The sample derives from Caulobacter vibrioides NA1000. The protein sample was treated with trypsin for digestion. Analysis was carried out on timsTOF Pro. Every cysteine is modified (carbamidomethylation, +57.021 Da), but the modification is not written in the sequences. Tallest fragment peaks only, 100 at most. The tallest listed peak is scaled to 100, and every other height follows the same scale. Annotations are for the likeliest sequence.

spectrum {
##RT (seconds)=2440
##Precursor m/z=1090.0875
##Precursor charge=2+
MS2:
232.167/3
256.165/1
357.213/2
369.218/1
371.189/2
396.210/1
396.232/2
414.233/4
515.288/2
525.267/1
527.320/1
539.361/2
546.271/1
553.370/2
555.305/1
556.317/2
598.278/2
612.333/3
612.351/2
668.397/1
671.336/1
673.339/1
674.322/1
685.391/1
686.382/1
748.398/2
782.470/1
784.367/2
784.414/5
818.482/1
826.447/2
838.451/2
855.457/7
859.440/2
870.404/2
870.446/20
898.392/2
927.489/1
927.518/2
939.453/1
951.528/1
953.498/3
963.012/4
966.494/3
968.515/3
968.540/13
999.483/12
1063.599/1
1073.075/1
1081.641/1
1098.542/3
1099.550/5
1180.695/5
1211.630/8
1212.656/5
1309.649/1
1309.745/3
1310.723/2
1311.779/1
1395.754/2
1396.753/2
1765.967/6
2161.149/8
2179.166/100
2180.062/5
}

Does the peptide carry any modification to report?
Negative.

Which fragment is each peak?
| m/z | ion |
|---|---|
| 2179.166 | precursor |
| 870.446 | y9 |
| 968.540 | b11 |
| 999.483 | y10 |
| 1211.630 | y12 |
| 855.457 | b10 |
| 1765.967 | y18 |
| 1180.695 | b13 |
| 784.414 | b9 |
| 414.233 | b5 |
| 1309.745 | b14 |
| 612.333 | b7 |
| 1098.542 | y11 |
| 953.498 | y20-H2O(2+) |
| 1396.753 | y14 13C |
| 357.213 | int(TAAI) |
| 1395.754 | y14 |
| 826.447 | y17-NH3(2+) |
| 256.165 | b3 |
| 1063.599 | b12-H2O |
| 1081.641 | b12 |
| 546.271 | y6 |
| 674.322 | y7 |

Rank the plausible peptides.
AAIASPTTAAIIVEPVQGEGGAR (99%)

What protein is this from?
Acetylornithine aminotransferase 2 (argD2, Q9A652), residues 178 to 200.

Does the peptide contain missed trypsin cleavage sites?
No site was missed.

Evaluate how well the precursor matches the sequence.
The error is -1.8 ppm relative to the theoretical m/z of 1090.0895.